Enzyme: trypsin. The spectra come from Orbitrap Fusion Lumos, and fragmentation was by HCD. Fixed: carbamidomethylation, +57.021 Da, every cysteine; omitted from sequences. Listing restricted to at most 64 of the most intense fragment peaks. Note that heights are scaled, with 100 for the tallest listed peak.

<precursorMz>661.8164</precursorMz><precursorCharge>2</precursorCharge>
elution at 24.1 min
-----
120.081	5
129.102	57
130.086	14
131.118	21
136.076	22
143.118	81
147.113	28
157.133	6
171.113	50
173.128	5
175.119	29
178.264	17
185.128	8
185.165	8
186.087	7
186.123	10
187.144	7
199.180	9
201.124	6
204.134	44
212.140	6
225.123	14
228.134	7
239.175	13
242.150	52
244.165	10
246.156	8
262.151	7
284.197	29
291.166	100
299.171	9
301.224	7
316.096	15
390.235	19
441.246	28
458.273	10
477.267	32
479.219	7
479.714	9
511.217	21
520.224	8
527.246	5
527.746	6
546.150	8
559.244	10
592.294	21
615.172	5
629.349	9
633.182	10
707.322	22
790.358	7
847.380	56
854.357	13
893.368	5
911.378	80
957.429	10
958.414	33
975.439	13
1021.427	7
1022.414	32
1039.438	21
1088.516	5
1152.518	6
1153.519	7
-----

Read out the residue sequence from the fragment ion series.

Precursor m/z 661.8164 at 2+ works out to 1321.618 Da neutral mass.

y series, C-terminal end first, starting from the mass of water plus a proton (19.018):
y1 147.113: +128.095 = K
y2 204.134: +57.021 = G
y3 291.166: +87.032 = S
y4 390.235: +99.069 = V
y5 477.267: +87.032 = S
y6 592.294: +115.027 = D
y7 707.322: +115.028 = D
y8 854.357: +147.035 = M(+15.99)
y9 911.378: +57.021 = G
y10 1039.438: +128.060 = Q
y11 1152.518: +113.080 = L/I
From the end of the y ladder to the whole peptide (MH+): 170.11 = a gap, perhaps A + V, or G + L/I

b ions, from the N-terminus, starting at a proton (1.007):
b2 171.113: +170.106 = a gap, perhaps A + V, or G + L/I
b3 284.197: +113.084 = L/I

Combined: <gap 170.106>LQGM[+15.9949]DDSVSGK. These steps give only the mass of each gap. Mass does not tell L from I, so L stands for either.

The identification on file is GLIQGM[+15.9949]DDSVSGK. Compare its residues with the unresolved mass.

170.106 Da is GL, whose residues add up to 170.106.
Peptide mass: 1321.618 Da (calculated).

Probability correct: 0.99
Peak annotations:
129.102,y1-H2O+
130.086,y1-NH3+
143.118,a2+
147.113,y1+
171.113,b2+
186.087,internal QG
186.123,y2-H2O+
204.134,y2+
242.150,internal IQ
284.197,b3+
291.166,y3+
299.171,internal IQG
390.235,y4+
477.267,y5+
511.217,y10-H2O++
520.224,y10++
592.294,y6+
707.322,y7+
790.358,y8-CH4SO+
847.380,y9-CH4SO+
854.357,y8+
893.368,y9-H2O+
911.378,y9+
975.439,y10-CH4SO+
1021.427,y10-H2O+
1022.414,y10-NH3+
1039.438,y10+
1088.516,y11-CH4SO+
1152.518,y11+
1153.519,y11+ 13C